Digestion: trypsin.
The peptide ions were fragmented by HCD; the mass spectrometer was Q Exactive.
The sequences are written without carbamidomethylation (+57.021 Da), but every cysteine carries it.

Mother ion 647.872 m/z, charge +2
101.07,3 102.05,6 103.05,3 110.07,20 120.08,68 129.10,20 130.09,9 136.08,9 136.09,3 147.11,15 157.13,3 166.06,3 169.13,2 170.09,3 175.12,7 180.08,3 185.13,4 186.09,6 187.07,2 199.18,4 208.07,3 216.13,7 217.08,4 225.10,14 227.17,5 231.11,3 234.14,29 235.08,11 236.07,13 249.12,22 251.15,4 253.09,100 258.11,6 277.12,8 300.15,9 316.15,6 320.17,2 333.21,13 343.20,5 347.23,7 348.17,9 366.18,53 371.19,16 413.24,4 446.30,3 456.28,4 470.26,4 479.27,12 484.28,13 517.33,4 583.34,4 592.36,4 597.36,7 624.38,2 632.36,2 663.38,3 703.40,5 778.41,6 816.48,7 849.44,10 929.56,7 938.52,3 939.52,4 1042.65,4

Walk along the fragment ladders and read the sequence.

Precursor record: m/z 647.872 | charge 2+ | neutral mass 1293.729 Da.

y-ion ladder, read starting at the C-terminus, from H2O plus a proton (19.018):
y1 147.11: +128.09 = K
y2 234.14: +87.03 = S
y3 333.21: +99.07 = V
y4 446.30: +113.09 = L/I
y5 517.33: +71.03 = A
y6 632.36: +115.03 = D
y7 703.40: +71.04 = A
y8 816.48: +113.08 = L/I
y9 929.56: +113.08 = L/I
y10 1042.65: +113.09 = L/I
MH+ - last y ion: 252.09 = possibly D + H (order not shown)

b fragments, read from the N-terminus, starting with one proton (1.007):
b2 253.09: +252.08 = possibly D + H (order not shown)
b3 366.18: +113.09 = L/I
b4 479.27: +113.09 = L/I
b6 663.38: +184.11 = possibly A + L/I (order not shown)
b7 778.41: +115.03 = D
b8 849.44: +71.03 = A

Partial sequence: [252.08 Da]LLLADALVSK. Mass does not tell L from I, so L stands for either.

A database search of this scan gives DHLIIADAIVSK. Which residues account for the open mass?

DH accounts for the 252.08 gap (calc. 252.086).
The peptide's calculated mass is 1293.729 Da.

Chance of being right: 99%
Fragment annotation: 110.07 -> immonium H, 129.10 -> y1-H2O, 130.09 -> y1-NH3, 147.11 -> y1, 157.13 -> int IA-CO, 185.13 -> int IA, 187.07 -> int AD, 199.18 -> int LI-CO, 216.13 -> y2-H2O, 225.10 -> a2, 227.17 -> int LI, 234.14 -> y2, 235.08 -> b2-H2O, 251.15 -> int HL, 253.09 -> b2, 258.11 -> int ADA, 300.15 -> int IAD, 333.21 -> y3, 343.20 -> y7-H2O(2+), 348.17 -> b3-H2O, 366.18 -> b3, 371.19 -> int IADA, 413.24 -> int IIAD, 446.30 -> y4, 456.28 -> y9-H2O(2+), 479.27 -> b4, 517.33 -> y5, 632.36 -> y6, 663.38 -> b6, 703.40 -> y7, 778.41 -> b7, 816.48 -> y8, 849.44 -> b8, 929.56 -> y9, 1042.65 -> y10